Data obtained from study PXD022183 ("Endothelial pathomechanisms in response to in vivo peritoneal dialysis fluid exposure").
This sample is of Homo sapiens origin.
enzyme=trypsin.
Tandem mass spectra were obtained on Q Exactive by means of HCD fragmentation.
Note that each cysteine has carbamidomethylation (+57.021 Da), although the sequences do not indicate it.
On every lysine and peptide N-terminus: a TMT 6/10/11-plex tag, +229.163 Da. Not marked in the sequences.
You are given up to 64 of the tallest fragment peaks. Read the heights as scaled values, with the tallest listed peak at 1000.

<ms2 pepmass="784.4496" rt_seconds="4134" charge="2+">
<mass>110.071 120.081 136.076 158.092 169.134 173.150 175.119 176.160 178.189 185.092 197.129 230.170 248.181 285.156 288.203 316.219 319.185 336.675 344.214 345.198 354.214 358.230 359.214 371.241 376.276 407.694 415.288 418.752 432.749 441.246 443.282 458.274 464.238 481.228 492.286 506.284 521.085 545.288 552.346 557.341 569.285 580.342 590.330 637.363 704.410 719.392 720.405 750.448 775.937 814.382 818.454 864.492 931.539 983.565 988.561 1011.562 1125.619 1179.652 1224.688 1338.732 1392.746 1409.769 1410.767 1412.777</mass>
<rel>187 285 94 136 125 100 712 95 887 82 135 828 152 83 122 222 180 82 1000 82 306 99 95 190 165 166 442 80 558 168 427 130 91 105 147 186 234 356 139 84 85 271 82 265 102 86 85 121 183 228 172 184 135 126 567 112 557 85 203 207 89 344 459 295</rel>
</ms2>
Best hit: NVHGINFVSPVR
Confidence in the match: almost certain
Runners-up: n/a
Formula: C68[13C]4H115N20[15N]O18
Theoretical neutral mass: 1566.8834 Da
Precursor error: +0.8 ppm
Intensity explained: 65%
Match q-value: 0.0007
Protein's organism: Homo sapiens
Residues the ladder does not order: P10-V11
Marked peaks:
- 344.214: b_1
- 230.170: whole tag
- 175.119: y_1
- 988.561: y_9
- 432.749: b_6²⁺
- 1125.619: y_10
- 415.288: a_2
- 443.282: b_2
- 354.214: y_3-NH3
- 120.081: imm. F
- 580.342: b_3
- 637.363: b_4
- 316.219: a_1
- 1224.688: y_11
- 371.241: y_3
- 110.071: imm. H
- 506.284: b_7²⁺
- 864.492: b_6
- 775.937: prec-NH3²⁺
- 818.454: y_7
- 441.246: y_4-NH3
- 552.346: a_3
- 158.092: y_1-NH3
- 931.539: y_8
- 197.129: PV internal
- 458.274: y_4
- 983.565: a_7
- 169.134: PV-CO internal
- 750.448: b_5
- 1011.562: b_7
- 704.410: y_6
- 1179.652: b_9-H2O
- 557.341: y_5
- 285.156: GIN internal
- 590.330: b_9-H2O²⁺
- 185.092: SP internal